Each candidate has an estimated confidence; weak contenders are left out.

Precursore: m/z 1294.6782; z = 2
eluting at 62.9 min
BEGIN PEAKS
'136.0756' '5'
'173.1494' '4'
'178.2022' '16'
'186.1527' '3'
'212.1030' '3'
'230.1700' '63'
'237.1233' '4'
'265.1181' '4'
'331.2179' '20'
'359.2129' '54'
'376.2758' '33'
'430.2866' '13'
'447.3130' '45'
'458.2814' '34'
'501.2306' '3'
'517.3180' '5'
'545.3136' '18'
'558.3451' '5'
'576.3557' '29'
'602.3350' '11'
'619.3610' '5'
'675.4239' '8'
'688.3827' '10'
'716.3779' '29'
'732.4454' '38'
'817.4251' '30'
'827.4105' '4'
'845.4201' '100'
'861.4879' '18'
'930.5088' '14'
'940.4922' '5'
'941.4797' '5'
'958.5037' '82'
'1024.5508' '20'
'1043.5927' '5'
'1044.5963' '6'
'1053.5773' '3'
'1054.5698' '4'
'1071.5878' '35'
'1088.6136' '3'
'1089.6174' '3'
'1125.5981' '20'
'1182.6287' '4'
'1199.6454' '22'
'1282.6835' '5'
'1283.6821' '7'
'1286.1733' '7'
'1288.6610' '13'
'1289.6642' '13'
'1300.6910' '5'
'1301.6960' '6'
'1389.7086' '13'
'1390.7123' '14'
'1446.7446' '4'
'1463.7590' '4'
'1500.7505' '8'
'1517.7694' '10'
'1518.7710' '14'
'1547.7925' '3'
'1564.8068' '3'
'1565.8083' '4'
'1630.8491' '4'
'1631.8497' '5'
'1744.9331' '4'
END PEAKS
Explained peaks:
376.28  y1
447.31  y2
576.36  y3
675.42  y4
732.45  y5
861.49  y6
1024.55  y7
1125.60  y8
1288.66  y9
1389.71  y10
1517.77  y11
1630.85  y12
359.21  b1
458.28  b2
545.31  b3
602.34  b4
716.38  b5
845.42  b6
958.50  b7
1071.59  b8
1199.65  b9
1300.69  b10
1463.76  b11
1564.81  b12
558.35  y3-H2O
1500.75  y11-NH3
827.41  b6-H2O
940.49  b7-H2O
941.48  b7-NH3
1053.58  b8-H2O
1054.57  b8-NH3
1182.63  b9-NH3
1282.68  b10-H2O
1547.79  b12-NH3
331.22  a1
430.29  a2
517.32  a3
688.38  a5
817.43  a6
930.51  a7
1043.59  a8
1286.17  precursor-NH3(2+)
237.12  internal TY-CO
265.12  internal TY
136.08  Y immonium
230.17  tag ion
1044.60  a8 13C
1283.68  b10-H2O 13C
1289.66  y9 13C
1301.70  b10 13C
1390.71  y10 13C
1518.77  y11 13C
1565.81  b12 13C
1631.85  y12 13C
Possible sequences:
1. (tmt)-EVSGNELIQTYTYEGVEAK(tmt), probability 99%
Intensity explained: 95%
Cleavages seen: 18 of 18
Protein: Fatty acid-binding protein, intestinal (Fabp2, P55050)
Protein positions: 108-126

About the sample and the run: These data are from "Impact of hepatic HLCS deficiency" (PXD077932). Material from Mus musculus was analysed. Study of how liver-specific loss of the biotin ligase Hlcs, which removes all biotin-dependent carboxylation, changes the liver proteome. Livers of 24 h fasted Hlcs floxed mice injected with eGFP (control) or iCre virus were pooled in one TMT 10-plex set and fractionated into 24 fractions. Digest: trypsin. Instrument: Orbitrap Fusion Lumos (fragmentation by HCD).